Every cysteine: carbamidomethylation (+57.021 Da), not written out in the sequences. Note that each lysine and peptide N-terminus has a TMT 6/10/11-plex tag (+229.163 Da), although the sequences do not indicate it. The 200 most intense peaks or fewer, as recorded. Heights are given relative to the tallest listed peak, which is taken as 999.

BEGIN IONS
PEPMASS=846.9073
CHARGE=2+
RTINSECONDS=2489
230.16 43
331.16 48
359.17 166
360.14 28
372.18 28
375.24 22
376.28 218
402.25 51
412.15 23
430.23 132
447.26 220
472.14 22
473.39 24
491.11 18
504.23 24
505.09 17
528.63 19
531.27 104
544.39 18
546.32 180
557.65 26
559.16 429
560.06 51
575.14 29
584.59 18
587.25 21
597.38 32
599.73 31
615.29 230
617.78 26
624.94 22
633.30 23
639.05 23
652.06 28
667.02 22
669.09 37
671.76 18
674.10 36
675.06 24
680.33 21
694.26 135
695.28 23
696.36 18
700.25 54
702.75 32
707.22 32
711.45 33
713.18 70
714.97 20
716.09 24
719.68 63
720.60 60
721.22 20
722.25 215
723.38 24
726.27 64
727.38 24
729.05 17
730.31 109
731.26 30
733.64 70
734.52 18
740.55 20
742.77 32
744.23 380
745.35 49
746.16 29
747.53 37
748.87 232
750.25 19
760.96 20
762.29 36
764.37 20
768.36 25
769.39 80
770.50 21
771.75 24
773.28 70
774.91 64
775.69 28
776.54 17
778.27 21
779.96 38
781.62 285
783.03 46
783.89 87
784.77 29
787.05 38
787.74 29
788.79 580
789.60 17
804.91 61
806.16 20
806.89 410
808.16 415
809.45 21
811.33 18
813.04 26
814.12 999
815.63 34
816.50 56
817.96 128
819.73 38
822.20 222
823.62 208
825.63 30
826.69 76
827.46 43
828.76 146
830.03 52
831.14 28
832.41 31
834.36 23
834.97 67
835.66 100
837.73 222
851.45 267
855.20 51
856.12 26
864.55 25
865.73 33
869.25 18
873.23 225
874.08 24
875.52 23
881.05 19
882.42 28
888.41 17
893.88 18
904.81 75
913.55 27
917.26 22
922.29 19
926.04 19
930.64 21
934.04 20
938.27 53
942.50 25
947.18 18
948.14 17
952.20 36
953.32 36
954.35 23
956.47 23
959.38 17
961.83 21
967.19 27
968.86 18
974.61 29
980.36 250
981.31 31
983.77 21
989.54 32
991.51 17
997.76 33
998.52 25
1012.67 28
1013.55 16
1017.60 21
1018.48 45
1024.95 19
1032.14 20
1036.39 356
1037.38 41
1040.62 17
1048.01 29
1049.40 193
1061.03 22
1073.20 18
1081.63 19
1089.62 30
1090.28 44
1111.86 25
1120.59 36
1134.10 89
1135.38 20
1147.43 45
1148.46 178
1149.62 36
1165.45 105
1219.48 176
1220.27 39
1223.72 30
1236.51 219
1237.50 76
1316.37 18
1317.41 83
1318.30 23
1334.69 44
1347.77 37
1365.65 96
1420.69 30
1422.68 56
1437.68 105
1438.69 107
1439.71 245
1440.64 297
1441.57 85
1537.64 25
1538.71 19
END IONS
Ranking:
#1 EAEYEES[+79.9663]VAK: high
Calculated mass: 1691.8061 Da | Share of listed intensity explained: 35% | Cleavages seen: 9 of 9 | Protein match: WD repeat-containing protein 3 (WDR3, Q9UNX4) | Residues: 720-729 | Organism: Homo sapiens | Residues whose order the peaks leave open: none
What each peak is:
559.16: b3
744.23: y5-98
1036.39: y7-98
851.45: b5
980.36: b6
615.29: y4-98
837.73: prec-18^2+
447.26: y2
1236.51: y9-98
376.28: y1
722.25: b4
1049.40: b7-98
546.32: y3
1148.46: b8-98
1219.48: b9-98
359.17: b1
694.26: a4
430.23: b2
1165.45: y8-98
531.27: a3
1317.41: b9
1237.50: y9-98 isotope
713.18: y4
402.25: a2
560.06: b3 isotope
745.35: y5-98 isotope
331.16: a1
1147.43: b7
1037.38: y7-98 isotope
1149.62: b8-98 isotope
981.31: b6 isotope
360.14: b1 isotope
723.38: b4 isotope
1318.30: b9 isotope
412.15: b2-18

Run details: The sample was obtained from Homo sapiens. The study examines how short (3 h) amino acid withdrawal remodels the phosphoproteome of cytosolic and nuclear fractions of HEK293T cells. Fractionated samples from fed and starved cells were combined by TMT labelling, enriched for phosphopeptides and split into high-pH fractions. Recorded for this sample: strain: HEK293T; material: cells; extract: phosphopeptide enrichment (Fe-NTA); fraction: 1. The proteins were cleaved with trypsin. Instrument: Orbitrap Fusion Lumos (fragmentation by CID). Fragments were measured at unit resolution, so match them within 0.5 m/z.